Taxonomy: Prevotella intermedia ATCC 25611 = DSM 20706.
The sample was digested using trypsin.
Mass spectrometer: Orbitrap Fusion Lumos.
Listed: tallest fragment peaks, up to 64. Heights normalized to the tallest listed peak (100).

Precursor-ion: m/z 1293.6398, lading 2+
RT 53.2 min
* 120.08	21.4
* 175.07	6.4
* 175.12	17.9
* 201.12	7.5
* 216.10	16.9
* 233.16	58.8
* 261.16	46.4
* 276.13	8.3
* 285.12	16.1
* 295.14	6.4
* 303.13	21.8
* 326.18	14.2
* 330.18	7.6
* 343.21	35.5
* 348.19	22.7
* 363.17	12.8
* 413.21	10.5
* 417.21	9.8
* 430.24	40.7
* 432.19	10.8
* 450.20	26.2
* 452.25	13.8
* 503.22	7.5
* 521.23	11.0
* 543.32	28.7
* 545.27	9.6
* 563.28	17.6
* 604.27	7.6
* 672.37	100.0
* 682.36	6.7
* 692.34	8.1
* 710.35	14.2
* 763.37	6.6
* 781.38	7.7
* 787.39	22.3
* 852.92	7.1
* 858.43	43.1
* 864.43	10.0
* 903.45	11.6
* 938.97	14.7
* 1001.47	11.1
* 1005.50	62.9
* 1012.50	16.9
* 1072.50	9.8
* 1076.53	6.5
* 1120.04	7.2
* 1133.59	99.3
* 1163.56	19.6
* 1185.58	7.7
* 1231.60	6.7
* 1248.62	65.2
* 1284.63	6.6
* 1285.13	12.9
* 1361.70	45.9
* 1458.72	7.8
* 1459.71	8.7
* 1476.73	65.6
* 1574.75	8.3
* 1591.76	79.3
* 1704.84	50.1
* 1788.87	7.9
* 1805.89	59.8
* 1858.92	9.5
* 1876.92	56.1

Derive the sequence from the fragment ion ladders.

Charge 2+ and m/z 1293.6398 put the neutral mass of the precursor at 2585.265 Da.

Here is the y series, read from the C-terminus and starting from water plus a proton (19.018):
y1 175.12: +156.10 = R
y3 343.21: +168.09 = a gap consistent with A + P
y4 430.24: +87.03 = S
y5 543.32: +113.08 = L/I
y6 672.37: +129.05 = E
y7 787.39: +115.02 = D
y8 858.43: +71.04 = A
y9 1005.50: +147.07 = F
y10 1133.59: +128.09 = K
y11 1248.62: +115.03 = D
y12 1361.70: +113.08 = L/I
y13 1476.73: +115.03 = D
y14 1591.76: +115.03 = D
y15 1704.84: +113.08 = L/I
y16 1805.89: +101.05 = T
y17 1876.92: +71.03 = A
What is left from the last y ion to MH+: 709.35 = unidentified residues

The b ions, taken from the N-terminus, build up from a proton (1.007):
b2 261.16: +260.15 = a gap consistent with F + L/I
b3 348.19: +87.03 = S
b5 563.28: +215.09 = a gap consistent with N + T, or Q + S
b6 710.35: +147.07 = F
b7 781.38: +71.03 = A

Result: [260.15]S[215.09]FATLDDLDKFADELS[168.09]R, incomplete where a mass is shown. Mass does not tell L from I, so L stands for either.

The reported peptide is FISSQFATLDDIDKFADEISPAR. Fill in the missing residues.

FI accounts for the 260.15 gap (calc. 260.152).
SQ accounts for the 215.09 gap (calc. 215.091).
PA accounts for the 168.09 gap (calc. 168.090).
Whole peptide: calculated 2585.265 Da, measured 2585.265.

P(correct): 0.99
Ion assignments: 120.08 (F immonium), 175.07 (internal-SS), 175.12 (y_1), 201.12 (internal-IS), 216.10 (internal-SQ), 233.16 (a_2), 261.16 (b_2), 276.13 (internal-QF), 285.12 (internal-SSQ-18), 303.13 (internal-SSQ), 326.18 (y_3-17), 330.18 (b_3-18), 343.21 (y_3), 348.19 (b_3), 363.17 (internal-SQF), 413.21 (y_4-17), 417.21 (b_4-18), 430.24 (y_4), 450.20 (internal-SSQF), 543.32 (y_5), 545.27 (b_5-18), 563.28 (b_5), 672.37 (y_6), 682.36 (a_6), 692.34 (b_6-18), 710.35 (b_6), 763.37 (b_7-18), 781.38 (b_7), 787.39 (y_7), 852.92 (y_15^2+), 858.43 (y_8), 864.43 (b_8-18), 903.45 (y_16^2+), 938.97 (y_17^2+), 1005.50 (y_9), 1012.50 (y_18^2+), 1076.53 (y_19^2+), 1120.04 (y_20^2+), 1133.59 (y_10), 1163.56 (y_21^2+), 1231.60 (y_11-17), 1248.62 (y_11), 1284.63 (prec-18^2+), 1285.13 (prec-17^2+), 1361.70 (y_12), 1458.72 (y_13-18), 1459.71 (y_13-17), 1476.73 (y_13), 1591.76 (y_14), 1704.84 (y_15), 1788.87 (y_16-17), 1805.89 (y_16), 1858.92 (y_17-18), 1876.92 (y_17)